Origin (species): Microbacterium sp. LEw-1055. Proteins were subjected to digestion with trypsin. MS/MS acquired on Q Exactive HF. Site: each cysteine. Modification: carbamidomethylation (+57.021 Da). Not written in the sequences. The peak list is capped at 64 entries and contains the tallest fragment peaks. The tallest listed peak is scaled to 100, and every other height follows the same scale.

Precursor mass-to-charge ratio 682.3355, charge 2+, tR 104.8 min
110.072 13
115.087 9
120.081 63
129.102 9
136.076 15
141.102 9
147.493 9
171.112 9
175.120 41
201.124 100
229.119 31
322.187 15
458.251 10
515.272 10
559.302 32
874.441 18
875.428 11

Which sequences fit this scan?
DLNFSLDTPWR, probability 0.99

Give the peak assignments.
120.081 imm F, 175.120 y1, 201.124 a2, 229.119 b2, 458.251 y3, 559.302 y4, 874.441 y7

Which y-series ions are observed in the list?
y1, y3, y4 and y7.

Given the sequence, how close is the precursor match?
Referenced to the computed m/z of 682.3357, the error is -0.3 ppm.